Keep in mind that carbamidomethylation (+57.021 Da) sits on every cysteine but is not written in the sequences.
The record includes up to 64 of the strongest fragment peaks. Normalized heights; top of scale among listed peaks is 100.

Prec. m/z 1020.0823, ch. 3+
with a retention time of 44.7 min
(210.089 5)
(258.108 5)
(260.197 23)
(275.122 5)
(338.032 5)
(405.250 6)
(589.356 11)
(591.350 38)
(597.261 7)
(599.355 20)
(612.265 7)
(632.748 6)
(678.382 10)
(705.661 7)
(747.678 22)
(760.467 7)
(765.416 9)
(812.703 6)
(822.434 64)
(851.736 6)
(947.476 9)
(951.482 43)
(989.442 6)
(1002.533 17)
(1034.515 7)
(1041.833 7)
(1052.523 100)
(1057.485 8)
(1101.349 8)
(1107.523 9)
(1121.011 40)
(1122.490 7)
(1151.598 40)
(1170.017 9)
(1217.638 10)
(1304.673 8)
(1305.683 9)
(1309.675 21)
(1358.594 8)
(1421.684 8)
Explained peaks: b_3 at 258.108; y_2 at 260.197; y_3-H2O at 405.250; y_5 at 591.350; y_6 at 678.382; y_7 at 765.416; y_8 at 822.434; y_9 at 951.482; y_10-H2O at 1034.515; y_10 at 1052.523; y_11 at 1151.598; y_13 at 1309.675
Leading candidate: GEADDEDDDEDGQDNQGTVTEGSSPAYLK picked at isotope +1, 85%
Modified residues: none | Intensity explained: 57% | Cleavages seen: 10 of 28 | From protein: Protein polybromo-1 (PBRM1, Q86U86) | Location: 155-183 | Observed mass: 3057.225 Da (M+1 peak)

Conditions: Taxonomy: Homo sapiens. The sample: strain: U2OS; treatment: hydroxyurea; time: 2 h; extract: His10-SUMO-2 conjugate purification (denaturing). Digestion was done with trypsin. Fragmentation: HCD.